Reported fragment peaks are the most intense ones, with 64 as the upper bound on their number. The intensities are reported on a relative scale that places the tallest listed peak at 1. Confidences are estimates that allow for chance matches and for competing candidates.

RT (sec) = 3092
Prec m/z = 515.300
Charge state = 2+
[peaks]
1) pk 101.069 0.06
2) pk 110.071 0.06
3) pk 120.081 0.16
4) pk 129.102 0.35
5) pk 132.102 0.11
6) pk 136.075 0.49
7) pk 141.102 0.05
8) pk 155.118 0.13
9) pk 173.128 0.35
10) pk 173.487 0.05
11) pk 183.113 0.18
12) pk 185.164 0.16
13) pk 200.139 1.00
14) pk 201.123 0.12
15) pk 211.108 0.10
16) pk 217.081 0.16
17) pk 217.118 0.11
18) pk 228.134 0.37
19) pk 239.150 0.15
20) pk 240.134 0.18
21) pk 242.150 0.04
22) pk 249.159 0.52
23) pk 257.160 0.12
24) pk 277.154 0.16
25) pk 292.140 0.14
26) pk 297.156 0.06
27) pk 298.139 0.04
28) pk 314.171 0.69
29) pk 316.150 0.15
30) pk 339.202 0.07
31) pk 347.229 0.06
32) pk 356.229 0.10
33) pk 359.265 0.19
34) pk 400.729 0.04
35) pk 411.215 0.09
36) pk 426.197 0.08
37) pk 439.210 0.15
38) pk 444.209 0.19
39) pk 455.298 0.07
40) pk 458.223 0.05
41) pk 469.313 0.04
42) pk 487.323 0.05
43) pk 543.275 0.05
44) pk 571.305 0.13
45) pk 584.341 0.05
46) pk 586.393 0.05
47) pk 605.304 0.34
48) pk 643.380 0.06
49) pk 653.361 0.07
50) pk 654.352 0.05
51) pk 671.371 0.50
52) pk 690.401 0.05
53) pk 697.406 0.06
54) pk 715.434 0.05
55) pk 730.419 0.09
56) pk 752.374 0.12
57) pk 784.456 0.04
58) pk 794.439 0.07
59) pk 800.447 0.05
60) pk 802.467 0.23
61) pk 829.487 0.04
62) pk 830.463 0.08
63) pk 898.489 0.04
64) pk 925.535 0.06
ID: NLSEVQKVL
How sure: very high
Calculated monoisotopic mass: 1028.5866 Da
Intensity explained: 31%
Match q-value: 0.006
Source protein: Zinc finger E-box-binding homeobox 2 (ZEB2, O60315)
Protein positions: 456-464
Taxon: Homo sapiens
Precursor neutral mass: 1028.585 Da
Interpreted peaks: 200.139 is a2, 228.134 is b2, 802.467 is y7, 444.209 is b4, 359.265 is y3, 316.150 is SEV internal, 132.102 is y1, 356.229 is VQK internal, 211.108 is b2-NH3, 426.197 is b4-H2O, 455.298 is VQKV internal, 297.156 is b3-H2O, 101.069 is immonium Q, 586.393 is y5, 715.434 is y6, 543.275 is b5, 487.323 is y4, 784.456 is y7-H2O, 469.313 is y4-H2O, 298.139 is b3-NH3

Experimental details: The sample analysed here came from Homo sapiens. Sample details: run type: fraction series; strain: SK-N-MC expressing HLA-A*02:01; material: cells; health: Ewing sarcoma; treatment: untreated; extract: HLA class I peptides (bb7.2 immunoprecipitation); fraction: 9. The peptides under study were measured in the absence of a protease digestion step. Acquisition was done on Orbitrap Fusion.